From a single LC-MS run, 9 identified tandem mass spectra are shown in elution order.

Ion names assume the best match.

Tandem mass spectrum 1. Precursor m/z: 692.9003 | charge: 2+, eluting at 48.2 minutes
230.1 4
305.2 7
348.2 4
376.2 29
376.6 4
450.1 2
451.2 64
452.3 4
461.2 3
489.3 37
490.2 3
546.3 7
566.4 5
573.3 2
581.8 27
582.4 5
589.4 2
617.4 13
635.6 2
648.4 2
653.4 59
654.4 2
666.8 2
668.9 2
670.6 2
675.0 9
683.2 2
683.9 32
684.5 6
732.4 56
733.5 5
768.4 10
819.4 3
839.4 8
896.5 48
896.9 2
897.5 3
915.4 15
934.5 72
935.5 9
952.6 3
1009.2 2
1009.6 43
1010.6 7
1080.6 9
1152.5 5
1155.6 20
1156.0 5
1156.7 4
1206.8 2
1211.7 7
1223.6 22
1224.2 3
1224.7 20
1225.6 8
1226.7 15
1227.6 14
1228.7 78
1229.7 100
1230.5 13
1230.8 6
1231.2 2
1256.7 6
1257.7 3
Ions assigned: 451.2 -> y1+, 566.4 -> y2+, 653.4 -> y3+, 768.4 -> y4+, 839.4 -> y5+, 896.5 -> y6+, 1009.6 -> y7+, 376.2 -> b1+, 489.3 -> b2+, 546.3 -> b3+, 617.4 -> b4+, 732.4 -> b5+, 819.4 -> b6+, 934.5 -> b7+, 348.2 -> a1+, 461.2 -> a2+, 589.4 -> a4+, 683.9 -> parent-H2O++, 452.3 -> y1+ 13C, 490.2 -> b2+ 13C, 654.4 -> y3+ 13C, 733.5 -> b5+ 13C, 935.5 -> b7+ 13C, 1010.6 -> y7+ 13C
Putative peptide: (+304.21)-AIGADSDK(+304.21), probability 99%
Molecular formula: C47[13C]14H103N11[15N]4O20; Monoisotopic mass: 1383.7855 Da; Precursor error: +0.4 ppm; Protein match: Zinc metalloproteinase / aureolysin (KY5_6977c, A0A291QKM1); Protein positions: 622-629; Species: Streptomyces formicae; Observed mass: 1383.786 Da

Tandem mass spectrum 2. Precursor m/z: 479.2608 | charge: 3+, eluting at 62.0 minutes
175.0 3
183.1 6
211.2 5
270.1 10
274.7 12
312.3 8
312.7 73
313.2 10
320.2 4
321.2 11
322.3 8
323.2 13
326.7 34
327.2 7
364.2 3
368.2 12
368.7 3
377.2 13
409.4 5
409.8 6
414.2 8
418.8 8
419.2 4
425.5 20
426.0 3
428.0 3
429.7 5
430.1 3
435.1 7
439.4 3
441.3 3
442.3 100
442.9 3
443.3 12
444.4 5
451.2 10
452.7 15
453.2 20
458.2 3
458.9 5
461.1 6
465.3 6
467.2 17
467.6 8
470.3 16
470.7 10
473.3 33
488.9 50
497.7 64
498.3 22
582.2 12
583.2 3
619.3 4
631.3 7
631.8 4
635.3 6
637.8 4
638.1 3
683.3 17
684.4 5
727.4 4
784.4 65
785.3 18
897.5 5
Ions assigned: 175.0 -> y1+, 435.1 -> y3+, 582.2 -> y4+, 683.3 -> y5+, 784.4 -> y6+, 897.5 -> y7+, 497.7 -> y8++, 442.3 -> b1+, 270.1 -> b2++, 326.7 -> b3++, 377.2 -> b4++, 428.0 -> b5++, 631.3 -> b8++, 488.9 -> y8-H2O++, 368.2 -> b4-H2O++, 418.8 -> b5-H2O++, 414.2 -> a1+, 473.3 -> parent-H2O+++, 583.2 -> y4+ 13C, 684.4 -> y5+ 13C, 785.3 -> y6+ 13C
Putative peptide: (+304.21)-HPLTTFMER, probability 99%
Molecular formula: C58[13C]7H103N15[15N]2O17S; Monoisotopic mass: 1434.7614 Da; Precursor error: -0.6 ppm; Protein match: Phenylalanine--tRNA ligase alpha subunit (pheS, A0A291Q3S0); Protein positions: 124-132; Species: Streptomyces formicae; Observed mass: 1434.761 Da

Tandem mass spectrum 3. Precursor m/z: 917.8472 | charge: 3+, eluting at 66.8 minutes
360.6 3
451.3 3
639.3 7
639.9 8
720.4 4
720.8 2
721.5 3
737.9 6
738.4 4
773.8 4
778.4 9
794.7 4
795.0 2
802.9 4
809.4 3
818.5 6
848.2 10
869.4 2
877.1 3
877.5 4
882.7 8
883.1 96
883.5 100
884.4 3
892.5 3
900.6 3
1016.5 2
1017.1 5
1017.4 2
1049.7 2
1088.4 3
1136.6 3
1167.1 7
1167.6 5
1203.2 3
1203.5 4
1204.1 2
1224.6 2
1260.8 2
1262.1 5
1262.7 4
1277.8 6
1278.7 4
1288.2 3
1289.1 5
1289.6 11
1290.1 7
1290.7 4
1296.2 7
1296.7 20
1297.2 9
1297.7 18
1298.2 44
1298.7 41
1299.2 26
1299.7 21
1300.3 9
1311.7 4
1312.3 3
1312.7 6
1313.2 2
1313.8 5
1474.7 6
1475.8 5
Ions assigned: 720.4 -> y3+, 892.5 -> y5+, 1277.8 -> y10+, 639.3 -> y10++, 778.4 -> y16+++, 1474.7 -> b7+, 737.9 -> b7++, 1016.5 -> b14++, 1289.6 -> b16++, 818.5 -> y4-NH3+, 1278.7 -> y10+ 13C, 1475.8 -> b7+ 13C
Putative peptide: (+304.21)-DK(+304.21)YGTWDAASGVGDLK(+304.21)R, probability 90%
Molecular formula: C104[13C]21H198N26[15N]6O36; Monoisotopic mass: 2750.5173 Da; Precursor error: +0.9 ppm; Protein match: D-alanyl-D-alanine carboxypeptidase (KY5_2768c, A0A291Q8D9); Protein positions: 68-84; Species: Streptomyces formicae; Observed mass: 2750.520 Da

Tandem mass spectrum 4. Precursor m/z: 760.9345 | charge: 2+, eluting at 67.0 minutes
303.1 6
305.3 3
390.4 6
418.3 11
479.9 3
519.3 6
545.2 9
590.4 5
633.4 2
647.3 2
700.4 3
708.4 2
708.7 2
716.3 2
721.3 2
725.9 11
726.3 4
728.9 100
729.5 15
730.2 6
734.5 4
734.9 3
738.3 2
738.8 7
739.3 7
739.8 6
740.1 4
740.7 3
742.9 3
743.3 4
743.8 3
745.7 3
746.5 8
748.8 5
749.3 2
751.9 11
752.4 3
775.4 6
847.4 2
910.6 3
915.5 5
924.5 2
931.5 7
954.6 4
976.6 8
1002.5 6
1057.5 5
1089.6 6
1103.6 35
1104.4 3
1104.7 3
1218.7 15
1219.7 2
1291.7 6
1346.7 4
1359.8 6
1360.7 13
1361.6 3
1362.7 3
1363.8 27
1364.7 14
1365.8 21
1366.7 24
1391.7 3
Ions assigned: 303.1 -> y2+, 545.2 -> y4+, 775.4 -> y6+, 931.5 -> y8+, 1002.5 -> y9+, 1103.6 -> y10+, 418.3 -> b1+, 519.3 -> b2+, 590.4 -> b3+, 647.3 -> b4+, 746.5 -> b5+, 847.4 -> b6+, 976.6 -> b7+, 1089.6 -> b8+, 1218.7 -> b9+, 1346.7 -> b10+, 729.5 -> b5-NH3+, 390.4 -> a1+, 751.9 -> parent-H2O++, 1104.4 -> y10+ 13C, 1219.7 -> b9+ 13C
Putative peptide: (+304.21)-ITAGVTELEQR, probability 99%
Molecular formula: C59[13C]7H114N16[15N]2O22; Monoisotopic mass: 1519.8531 Da; Precursor error: +0.9 ppm; Protein match: SWIM-type domain-containing protein (KY5_4893c, A0A291QDX7); Protein positions: 107-117; Species: Streptomyces formicae; Observed mass: 1519.854 Da

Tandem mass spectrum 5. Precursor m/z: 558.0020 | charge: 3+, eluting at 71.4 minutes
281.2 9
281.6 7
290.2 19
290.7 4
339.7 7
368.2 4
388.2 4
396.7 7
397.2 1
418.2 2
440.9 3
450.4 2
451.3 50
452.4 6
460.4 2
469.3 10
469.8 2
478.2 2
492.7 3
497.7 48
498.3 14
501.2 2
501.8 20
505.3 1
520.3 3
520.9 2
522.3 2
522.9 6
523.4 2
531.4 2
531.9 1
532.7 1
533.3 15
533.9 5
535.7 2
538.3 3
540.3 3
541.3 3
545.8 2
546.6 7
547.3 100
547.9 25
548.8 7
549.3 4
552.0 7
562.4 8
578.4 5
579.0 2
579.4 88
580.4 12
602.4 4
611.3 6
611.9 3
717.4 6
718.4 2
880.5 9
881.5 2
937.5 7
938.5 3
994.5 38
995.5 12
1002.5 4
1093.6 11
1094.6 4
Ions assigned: 451.3 -> y1+, 579.4 -> y2+, 290.2 -> y2++, 368.2 -> y4++, 396.7 -> y5++, 478.2 -> y6++, 531.4 -> b2+, 602.4 -> b3+, 880.5 -> b5+, 440.9 -> b5++, 937.5 -> b6+, 469.3 -> b6++, 994.5 -> b7+, 497.7 -> b7++, 1093.6 -> b8+, 547.3 -> b8++, 611.3 -> b9++, 538.3 -> b8-H2O++, 452.4 -> y1+ 13C, 580.4 -> y2+ 13C, 881.5 -> b5+ 13C, 938.5 -> b6+ 13C, 995.5 -> b7+ 13C, 1094.6 -> b8+ 13C
Putative peptide: (+304.21)-LIADYGGVQK(+304.21), probability 99%
Molecular formula: C64[13C]14H128N14[15N]4O21; Monoisotopic mass: 1670.9853 Da; Precursor error: -0.6 ppm; Observed mass: 1670.984 Da

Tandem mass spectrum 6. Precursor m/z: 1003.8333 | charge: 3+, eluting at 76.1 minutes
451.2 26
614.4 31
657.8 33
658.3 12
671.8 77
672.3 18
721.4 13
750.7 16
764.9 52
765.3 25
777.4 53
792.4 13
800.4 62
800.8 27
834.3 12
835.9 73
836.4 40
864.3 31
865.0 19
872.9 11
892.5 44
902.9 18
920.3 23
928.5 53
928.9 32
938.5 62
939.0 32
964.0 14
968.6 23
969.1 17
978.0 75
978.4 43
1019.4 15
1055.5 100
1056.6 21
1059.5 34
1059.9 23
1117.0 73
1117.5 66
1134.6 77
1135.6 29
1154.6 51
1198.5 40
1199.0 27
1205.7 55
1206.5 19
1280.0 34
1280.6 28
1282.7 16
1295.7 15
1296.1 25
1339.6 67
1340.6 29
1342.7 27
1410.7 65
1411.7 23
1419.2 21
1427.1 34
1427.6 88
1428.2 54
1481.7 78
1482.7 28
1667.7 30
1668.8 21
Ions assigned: 451.2 -> y1+, 614.4 -> y2+, 777.4 -> y3+, 892.5 -> y4+, 1055.5 -> y5+, 1154.6 -> y6+, 1282.7 -> y7+, 1339.6 -> y8+, 1410.7 -> y9+, 1481.7 -> y10+, 1667.7 -> y11+, 834.3 -> y11++, 902.9 -> y12++, 938.5 -> y13++, 1295.7 -> y21++, 721.4 -> b4+, 792.4 -> b5+, 1019.4 -> b8+, 1134.6 -> b9+, 1205.7 -> b10+, 1342.7 -> b11+, 671.8 -> b11++, 764.9 -> b12++, 800.4 -> b13++, 835.9 -> b14++, 928.5 -> b16++, 978.0 -> b17++, 1059.5 -> b18++, 1117.0 -> b19++, 1198.5 -> b20++, 1280.0 -> b21++, 969.1 -> b17-H2O++, 864.3 -> b15++ or y21+++, 1056.6 -> y5+ 13C, 1135.6 -> b9+ 13C, 1206.5 -> b10+ 13C, 1340.6 -> y8+ 13C, 1411.7 -> y9+ 13C, 1482.7 -> y10+ 13C, 1668.8 -> y11+ 13C
Putative peptide: (+304.21)-DATEAGAVDAHWAAGQVYDYYK(+304.21), probability 99%
Molecular formula: C124[13C]14H199N29[15N]4O42; Monoisotopic mass: 3008.4801 Da; Precursor error: -0.7 ppm; Protein match: Zinc metalloproteinase / aureolysin (KY5_6977c, A0A291QKM1); Protein positions: 371-392; Species: Streptomyces formicae; Observed mass: 3008.478 Da

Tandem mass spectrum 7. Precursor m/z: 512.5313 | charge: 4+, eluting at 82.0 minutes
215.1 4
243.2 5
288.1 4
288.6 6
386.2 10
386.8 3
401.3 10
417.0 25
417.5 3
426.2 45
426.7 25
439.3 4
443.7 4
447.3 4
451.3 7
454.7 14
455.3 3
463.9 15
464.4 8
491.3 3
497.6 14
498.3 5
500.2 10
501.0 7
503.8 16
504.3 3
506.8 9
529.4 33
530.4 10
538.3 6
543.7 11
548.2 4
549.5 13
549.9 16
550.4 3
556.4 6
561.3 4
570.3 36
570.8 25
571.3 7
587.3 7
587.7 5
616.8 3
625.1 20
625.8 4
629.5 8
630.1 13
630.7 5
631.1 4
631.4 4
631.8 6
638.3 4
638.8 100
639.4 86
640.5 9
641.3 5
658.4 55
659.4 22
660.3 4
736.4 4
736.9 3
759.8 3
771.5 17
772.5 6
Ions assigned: 288.1 -> y2+, 401.3 -> y3+, 529.4 -> y4+, 658.4 -> y5+, 771.5 -> y6+, 454.7 -> y7++, 736.4 -> y11++, 570.3 -> b6++, 638.8 -> b7++, 426.2 -> b7+++, 549.9 -> b10+++, 630.1 -> b7-H2O++, 386.2 -> y6++ or y9+++, 530.4 -> y4+ 13C, 659.4 -> y5+ 13C, 772.5 -> y6+ 13C
Putative peptide: (+304.21)-RDWETFHIEQLLR, probability 99%
Molecular formula: C87[13C]7H144N24[15N]2O25; Monoisotopic mass: 2046.0971 Da; Precursor error: -0.5 ppm; Protein match: Acyl-CoA:diacylglycerol acyltransferase (KY5_0218c, A0A291Q153); Protein positions: 144-156; Species: Streptomyces formicae; Observed mass: 2046.096 Da

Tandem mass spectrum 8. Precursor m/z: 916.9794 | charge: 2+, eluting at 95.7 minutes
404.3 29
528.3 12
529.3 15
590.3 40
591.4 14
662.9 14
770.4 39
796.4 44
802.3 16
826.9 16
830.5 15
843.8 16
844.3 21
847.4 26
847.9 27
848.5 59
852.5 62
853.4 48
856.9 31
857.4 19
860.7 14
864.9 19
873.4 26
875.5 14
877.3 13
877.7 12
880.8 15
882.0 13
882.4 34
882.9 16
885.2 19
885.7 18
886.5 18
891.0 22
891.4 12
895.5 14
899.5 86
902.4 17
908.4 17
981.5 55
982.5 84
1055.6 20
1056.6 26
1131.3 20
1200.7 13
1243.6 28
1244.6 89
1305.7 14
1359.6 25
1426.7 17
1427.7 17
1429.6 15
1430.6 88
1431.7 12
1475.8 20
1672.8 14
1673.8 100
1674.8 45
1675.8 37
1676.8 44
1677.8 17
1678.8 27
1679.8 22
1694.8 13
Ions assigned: 529.3 -> y5+, 981.5 -> y9+, 1243.6 -> y11+, 1429.6 -> y13+, 404.3 -> b1+, 590.3 -> b3+, 852.5 -> b5+, 895.5 -> a6+, 591.4 -> b3+ 13C
Putative peptide: (+304.21)-VADFDASFFGISPR, probability 90%
Molecular formula: C79[13C]7H126N18[15N]2O24; Monoisotopic mass: 1831.9429 Da; Precursor error: +0.7 ppm; Protein match: Malonyl CoA-acyl carrier protein transacylase (KY5_7335, A0A291QLL4); Protein positions: 4654-4667; Species: Streptomyces formicae; Observed mass: 1831.944 Da

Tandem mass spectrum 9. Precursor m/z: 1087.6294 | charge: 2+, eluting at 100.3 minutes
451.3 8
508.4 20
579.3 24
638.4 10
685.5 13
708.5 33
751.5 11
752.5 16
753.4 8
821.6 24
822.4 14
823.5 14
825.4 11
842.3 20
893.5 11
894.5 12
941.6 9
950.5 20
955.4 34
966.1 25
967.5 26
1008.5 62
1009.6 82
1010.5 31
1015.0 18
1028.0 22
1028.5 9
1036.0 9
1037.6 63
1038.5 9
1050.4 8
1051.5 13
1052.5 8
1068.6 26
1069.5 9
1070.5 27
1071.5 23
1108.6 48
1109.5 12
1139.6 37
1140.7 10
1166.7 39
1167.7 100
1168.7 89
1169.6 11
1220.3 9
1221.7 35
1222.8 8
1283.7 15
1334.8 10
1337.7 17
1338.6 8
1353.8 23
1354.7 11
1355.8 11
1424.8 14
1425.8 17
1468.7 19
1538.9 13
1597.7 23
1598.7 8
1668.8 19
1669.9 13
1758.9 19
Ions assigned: 685.5 -> y6+, 1166.7 -> y11+, 638.4 -> b3+, 751.5 -> b4+, 893.5 -> b6+, 1008.5 -> b7+, 1334.8 -> y13-H2O+
Putative peptide: (+304.21)-LGYLAADPAVVDAVQLVR, probability 90%
Molecular formula: C93[13C]7H165N23[15N]2O28; Monoisotopic mass: 2173.2431 Da; Precursor error: +0.5 ppm; Protein match: Histidinol-phosphate aminotransferase (hisC, A0A291Q5Q3); Protein positions: 245-262; Species: Streptomyces formicae; Observed mass: 2173.244 Da

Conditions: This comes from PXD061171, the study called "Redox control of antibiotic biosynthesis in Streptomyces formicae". The sample analysed here came from Streptomyces formicae. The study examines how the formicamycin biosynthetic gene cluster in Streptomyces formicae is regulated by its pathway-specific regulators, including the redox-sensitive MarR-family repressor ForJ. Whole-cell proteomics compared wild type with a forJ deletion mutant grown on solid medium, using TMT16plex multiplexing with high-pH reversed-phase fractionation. Sample details: material: whole-cell biomass; medium: SFM agar; time: 5 days growth. Cleaved with trypsin. Instrument used: Orbitrap Eclipse. Fragmentation used: CID. Fragment m/z values are accurate only to about 0.5.